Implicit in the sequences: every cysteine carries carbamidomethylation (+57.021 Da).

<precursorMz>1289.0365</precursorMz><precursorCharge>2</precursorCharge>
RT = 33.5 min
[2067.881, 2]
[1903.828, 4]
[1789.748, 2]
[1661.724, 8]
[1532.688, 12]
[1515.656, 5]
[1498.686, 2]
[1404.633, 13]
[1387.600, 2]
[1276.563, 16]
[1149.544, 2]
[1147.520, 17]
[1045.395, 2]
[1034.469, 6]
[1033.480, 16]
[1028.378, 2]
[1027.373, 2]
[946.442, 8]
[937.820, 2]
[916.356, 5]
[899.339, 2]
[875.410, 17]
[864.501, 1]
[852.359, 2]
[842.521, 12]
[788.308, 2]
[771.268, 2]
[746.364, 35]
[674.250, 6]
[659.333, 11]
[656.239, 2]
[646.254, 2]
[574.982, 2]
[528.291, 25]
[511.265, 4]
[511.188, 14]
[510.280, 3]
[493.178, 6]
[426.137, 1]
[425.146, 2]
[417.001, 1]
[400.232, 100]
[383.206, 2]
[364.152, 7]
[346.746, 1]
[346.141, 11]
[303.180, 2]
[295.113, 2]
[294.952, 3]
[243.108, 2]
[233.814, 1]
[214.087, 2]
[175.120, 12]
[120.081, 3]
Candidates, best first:
* DTFM[Oxidation]YNQEQQENSAESMQPQR (0.99)
Molecular formula: C104H157N31O42S2
Monoisotopic mass: 2576.0544 Da
Error: +1.6 ppm
Source protein: Nuclear receptor subfamily 1 group D member 2 (NR1D2, Q14995)
Residues: 263-283
Taxon: Homo sapiens
Neutral mass: 2576.058 Da
Annotated peaks: Imm-F at 120.081, y1 at 175.120, NQ internal at 243.108, FM[Oxidation] internal at 295.113, y2 at 303.180, b3-H2O at 346.141, b3 at 364.152, y3-NH3 at 383.206, y3 at 400.232, b4-H2O at 493.178, y4-H2O at 510.280, b4 at 511.188, y4-NH3 at 511.265, y4 at 528.291, a5 at 646.254, b5-H2O at 656.239, y5 at 659.333, b5 at 674.250, y6 at 746.364, b6-NH3 at 771.268, b7-CH4SO at 852.359, y7 at 875.410, b7 at 916.356, y8 at 946.442, b8-NH3 at 1028.378, y9 at 1033.480, b8 at 1045.395, y10 at 1147.520, y11 at 1276.563, y12-NH3 at 1387.600, y12 at 1404.633, y13-NH3 at 1515.656, y13 at 1532.688, y14 at 1661.724, y16 at 1903.828

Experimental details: Material from Homo sapiens was analysed. The digestion used trypsin. Fragmentation = HCD.